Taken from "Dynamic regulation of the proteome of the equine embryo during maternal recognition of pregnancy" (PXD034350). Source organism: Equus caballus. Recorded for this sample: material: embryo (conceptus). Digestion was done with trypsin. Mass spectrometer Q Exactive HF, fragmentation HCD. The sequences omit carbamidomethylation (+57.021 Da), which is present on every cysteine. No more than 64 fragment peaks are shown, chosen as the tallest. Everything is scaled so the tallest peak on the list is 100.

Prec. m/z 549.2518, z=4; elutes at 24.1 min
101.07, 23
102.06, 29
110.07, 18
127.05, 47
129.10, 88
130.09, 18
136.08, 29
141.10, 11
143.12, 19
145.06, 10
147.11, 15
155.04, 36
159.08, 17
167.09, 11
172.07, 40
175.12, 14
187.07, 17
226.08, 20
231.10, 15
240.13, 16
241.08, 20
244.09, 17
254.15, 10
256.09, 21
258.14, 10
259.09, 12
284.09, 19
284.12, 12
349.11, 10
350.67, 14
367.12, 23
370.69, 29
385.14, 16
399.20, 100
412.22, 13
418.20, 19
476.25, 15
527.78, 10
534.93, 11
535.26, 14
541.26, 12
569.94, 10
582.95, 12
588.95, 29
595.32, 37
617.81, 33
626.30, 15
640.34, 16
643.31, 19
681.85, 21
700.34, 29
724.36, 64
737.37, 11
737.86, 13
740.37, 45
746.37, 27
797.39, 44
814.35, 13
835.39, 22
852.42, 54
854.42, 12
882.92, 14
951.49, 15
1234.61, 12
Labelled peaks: 147.11 is y_1, 595.32 is y_4, 724.36 is y_5, 852.42 is y_6, 951.49 is y_7, 476.25 is y_7++, 1234.61 is y_10, 617.81 is y_10++, 681.85 is y_11++, 746.37 is y_12++, 854.42 is y_14++, 569.94 is y_14+++, 882.92 is y_15++, 588.95 is y_15+++, 172.07 is b_2, 129.10 is y_1-H2O, 130.09 is y_1-NH3, 258.14 is y_2-H2O, 835.39 is y_6-NH3, 418.20 is y_6-NH3++, 737.37 is y_12-H2O++, 737.86 is y_12-NH3++, 155.04 is b_2-NH3, 284.09 is b_3-NH3, 284.12 is int(GPE), 412.22 is int(EKGP), 101.07 is imm Q, 102.06 is imm E, 136.08 is imm Y
Ranked matches:
- GNEEGSEEKGPEVQEYREK	secure, 99%
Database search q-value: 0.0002
Residues the ladder does not order: G1-N2, S6-E7, G10-E12, Y16-E18